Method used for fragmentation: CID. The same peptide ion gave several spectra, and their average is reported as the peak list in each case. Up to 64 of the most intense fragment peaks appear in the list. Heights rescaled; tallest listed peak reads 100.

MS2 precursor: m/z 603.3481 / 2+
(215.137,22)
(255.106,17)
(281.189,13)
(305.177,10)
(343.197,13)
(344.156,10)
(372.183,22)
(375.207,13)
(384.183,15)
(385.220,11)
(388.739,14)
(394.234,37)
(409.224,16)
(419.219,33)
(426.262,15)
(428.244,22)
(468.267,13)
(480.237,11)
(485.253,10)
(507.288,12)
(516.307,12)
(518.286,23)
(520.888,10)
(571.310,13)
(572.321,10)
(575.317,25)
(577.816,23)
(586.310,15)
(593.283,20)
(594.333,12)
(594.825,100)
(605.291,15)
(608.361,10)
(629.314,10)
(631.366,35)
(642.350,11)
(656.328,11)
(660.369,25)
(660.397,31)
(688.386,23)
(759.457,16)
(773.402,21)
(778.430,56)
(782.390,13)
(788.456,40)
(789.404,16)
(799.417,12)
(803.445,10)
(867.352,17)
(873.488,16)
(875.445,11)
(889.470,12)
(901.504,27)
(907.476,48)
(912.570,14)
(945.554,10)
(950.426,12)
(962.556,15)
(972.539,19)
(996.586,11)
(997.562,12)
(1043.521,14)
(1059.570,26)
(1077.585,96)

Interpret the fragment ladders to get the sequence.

At charge 2+, a precursor m/z of 603.3481 gives a neutral mass of 1204.682 Da.

y ladder, starting at 19.018 for water plus a proton, read from the C-terminus:
y(n) 305.177: +286.159 = a gap, left open
y(n) 419.219: +114.042 = N
y(n) 518.286: +99.067 = V
y(n) 631.366: +113.080 = L/I
y(n) 778.430: +147.064 = F
y(n) 907.476: +129.046 = E
y(n) 1077.585: +170.109 = a mass that would fit A + V, or G + L/I
The whole peptide (MH+) lies 128.10 above the last y ion, matching K

Reading from the N-terminal end, the b series starts at a proton (1.007):
b(n) 428.244: +427.237 = a gap, left open
b(n) 575.317: +147.073 = F
b(n) 688.386: +113.069 = L/I
b(n) 901.504: +213.118 = a mass that would fit G + R, or N + V
b(n) 972.539: +71.035 = A
b(n) 1059.570: +87.031 = S
The whole peptide (MH+ - H2O) lies 128.11 above the last b ion, matching K

What the steps support is K<170.109>EFLVNASK; they leave the rest open. Any L could be I.

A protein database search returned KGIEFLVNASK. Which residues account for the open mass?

170.109: GI, 170.106 by calculation
The whole peptide comes to 1204.682 Da, against 1204.682 measured.

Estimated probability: 99%
Fragment ions: {"y3": 305.177, "internal-VNAS": 372.183, "b7 2+": 394.234, "y4": 419.219, "b4": 428.244, "y5": 518.286, "b5": 575.317, "precursor-H2O 2+": 594.333, "precursor-NH3 2+": 594.825, "y6": 631.366, "a6": 660.397, "b6": 688.386, "y7": 778.430, "y8-H2O": 889.470, "b8": 901.504, "y8": 907.476, "b9": 972.539, "b10": 1059.570, "y10": 1077.585}